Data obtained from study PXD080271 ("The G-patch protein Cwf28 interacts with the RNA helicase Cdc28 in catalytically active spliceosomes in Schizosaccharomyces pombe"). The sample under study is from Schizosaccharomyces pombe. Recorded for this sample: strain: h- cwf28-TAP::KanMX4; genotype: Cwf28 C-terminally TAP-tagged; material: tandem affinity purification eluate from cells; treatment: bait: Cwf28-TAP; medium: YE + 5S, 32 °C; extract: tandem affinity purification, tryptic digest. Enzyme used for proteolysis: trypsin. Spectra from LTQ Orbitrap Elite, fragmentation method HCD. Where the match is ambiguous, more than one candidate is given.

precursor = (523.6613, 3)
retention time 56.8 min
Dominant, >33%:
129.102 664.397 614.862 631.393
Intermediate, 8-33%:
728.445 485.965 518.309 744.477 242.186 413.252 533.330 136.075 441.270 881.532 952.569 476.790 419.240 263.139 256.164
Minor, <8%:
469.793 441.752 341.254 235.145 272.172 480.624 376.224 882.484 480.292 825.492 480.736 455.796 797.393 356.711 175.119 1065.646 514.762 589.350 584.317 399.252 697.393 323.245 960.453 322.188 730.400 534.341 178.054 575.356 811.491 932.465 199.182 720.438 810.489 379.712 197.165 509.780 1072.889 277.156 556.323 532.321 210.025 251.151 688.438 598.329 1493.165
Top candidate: IKVYLAHLIVFPR
Match probability: 99%
Theoretical neutral mass: 1567.9603 Da
Matched intensity: 68%
Bond coverage: 12 of 12
Observed mass: 1567.962 Da
Residues the ladder does not order: none
Explained peaks: 175.119 y1 | 272.172 y2 | 419.240 y3 | 518.309 y4 | 631.393 y5 | 744.477 y6 | 881.532 y7 | 441.270 y7++ | 952.569 y8 | 476.790 y8++ | 1065.646 y9 | 533.330 y9++ | 614.862 y10++ | 664.397 y11++ | 728.445 y12++ | 485.965 y12+++ | 242.186 b2 | 341.254 b3 | 688.438 b6 | 825.492 b7 | 413.252 b7++ | 469.793 b8++ | 323.245 b3-H2O | 235.145 int. VY-CO | 251.151 int. HL | 263.139 int. VY | 277.156 int. YL | 322.188 int. LAH | 376.224 int. VYL | 136.075 Imm-Y